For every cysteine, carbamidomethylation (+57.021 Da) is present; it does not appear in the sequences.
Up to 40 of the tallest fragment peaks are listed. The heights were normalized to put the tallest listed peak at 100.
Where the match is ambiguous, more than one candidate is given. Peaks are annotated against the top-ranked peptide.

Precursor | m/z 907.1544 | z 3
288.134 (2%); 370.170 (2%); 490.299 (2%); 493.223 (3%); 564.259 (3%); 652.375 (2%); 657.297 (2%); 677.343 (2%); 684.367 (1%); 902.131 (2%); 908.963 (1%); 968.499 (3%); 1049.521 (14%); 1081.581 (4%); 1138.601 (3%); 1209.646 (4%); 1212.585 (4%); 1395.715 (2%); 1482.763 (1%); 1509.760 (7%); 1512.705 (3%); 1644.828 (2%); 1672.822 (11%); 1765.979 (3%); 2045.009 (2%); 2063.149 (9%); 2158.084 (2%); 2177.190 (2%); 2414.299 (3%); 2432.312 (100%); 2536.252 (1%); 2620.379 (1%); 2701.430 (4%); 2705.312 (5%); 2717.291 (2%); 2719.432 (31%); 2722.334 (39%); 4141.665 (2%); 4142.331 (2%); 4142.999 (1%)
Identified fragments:
- y4+, 490.299
- y16+, 1765.979
- y19+ +PSL, 2063.149
- y20+ +N, 2177.190
- y23+ +PGT, 2432.312
- b2+ +TW, 288.134
- b6+, 657.297
- y23-H2O+, 2414.299
- p+, 2719.432
- PGTN internal, 370.170
Assignment: TWPGTNPSLPSILLNSHTDVVPVFK - 60%

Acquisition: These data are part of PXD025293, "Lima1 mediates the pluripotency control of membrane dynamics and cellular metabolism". Sample from Mus musculus. The peptides result from digestion with trypsin. Measurements were performed with timsTOF Pro as the instrument. Note that fragments of known charge are reported as if singly charged.